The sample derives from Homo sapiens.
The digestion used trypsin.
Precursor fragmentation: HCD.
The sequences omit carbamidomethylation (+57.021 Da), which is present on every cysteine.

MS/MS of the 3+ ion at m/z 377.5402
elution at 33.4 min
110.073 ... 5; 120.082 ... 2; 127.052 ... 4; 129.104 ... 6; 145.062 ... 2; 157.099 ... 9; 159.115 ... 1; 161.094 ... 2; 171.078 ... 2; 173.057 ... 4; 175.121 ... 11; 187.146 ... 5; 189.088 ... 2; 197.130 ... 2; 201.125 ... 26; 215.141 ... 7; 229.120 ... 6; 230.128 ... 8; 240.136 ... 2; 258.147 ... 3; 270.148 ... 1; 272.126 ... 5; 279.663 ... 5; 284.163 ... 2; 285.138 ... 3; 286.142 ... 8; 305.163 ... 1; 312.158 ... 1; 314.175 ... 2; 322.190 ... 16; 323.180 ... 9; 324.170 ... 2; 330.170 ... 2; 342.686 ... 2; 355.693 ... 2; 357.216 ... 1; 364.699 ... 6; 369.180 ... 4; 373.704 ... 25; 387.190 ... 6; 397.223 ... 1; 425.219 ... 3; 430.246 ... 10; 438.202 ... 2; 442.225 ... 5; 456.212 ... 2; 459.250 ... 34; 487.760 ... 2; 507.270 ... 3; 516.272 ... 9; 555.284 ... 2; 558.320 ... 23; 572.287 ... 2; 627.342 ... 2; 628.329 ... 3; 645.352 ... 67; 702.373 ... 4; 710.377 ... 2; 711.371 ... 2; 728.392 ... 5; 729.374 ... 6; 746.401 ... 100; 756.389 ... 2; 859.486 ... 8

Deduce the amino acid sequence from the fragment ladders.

Precursor neutral mass is 1129.599 Da (m/z 377.5402, charge state 3+).

y ladder from the C-terminus, baseline water + proton = 19.018:
y1 175.121: +156.103 = R
y2 322.190: +147.069 = F
y3 459.250: +137.060 = H
y4 558.320: +99.070 = V
y5 645.352: +87.032 = S
y6 746.401: +101.049 = T
y7 859.486: +113.085 = L/I
Spacing between the final y ion and MH+: 271.12 = perhaps D + R (order unknown)

We read the b series from the N-terminus, starting from a proton (1.007):
b? 157.099: +156.092 = perhaps R, or G + V (order unknown)
b? 272.126: +115.027 = possibly D

These steps get as far as [gap 156.092][gap 115.027]LTSVHFR, leaving the gaps open. L stands for leucine or isoleucine, which have the same mass.

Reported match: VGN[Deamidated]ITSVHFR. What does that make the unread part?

VG accounts for the 156.092 gap (calc. 156.090).
N[Deamidated] accounts for the 115.027 gap (calc. 115.027).
Total: 1129.588 Da calculated, 1129.599 Da from the precursor.

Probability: 99%
Matched peaks: 175.121 [y1], 322.190 [y2], 459.250 [y3], 230.128 [y3^2], 558.320 [y4], 279.663 [y4^2], 645.352 [y5], 323.180 [y5^2], 746.401 [y6], 373.704 [y6^2], 859.486 [y7], 430.246 [y7^2], 487.760 [y8^2], 516.272 [y9^2], 157.099 [b2], 272.126 [b3], 305.163 [y2-17], 442.225 [y3-17], 627.342 [y5-18], 628.329 [y5-17], 314.175 [y5-18^2], 728.392 [y6-18], 729.374 [y6-17], 364.699 [y6-18^2], 507.270 [y9-18^2], 555.284 [b6-18], 129.104 [a2], 145.062 [int GN[Deamidated]-28], 161.094 [int TS-28], 171.078 [int TS-18], 173.057 [int GN[Deamidated]], 187.146 [int IT-28], 189.088 [int TS], 197.130 [int IT-18], 201.125 [int N[Deamidated]I-28], 215.141 [int IT], 229.120 [int N[Deamidated]I], 285.138 [int HF], 286.142 [int GN[Deamidated]I], 312.158 [int N[Deamidated]IT-18], 324.170 [int SVH], 330.170 [int N[Deamidated]IT], 387.190 [int GN[Deamidated]IT], 425.219 [int TSVH], 110.073 [H immonium], 120.082 [F immonium]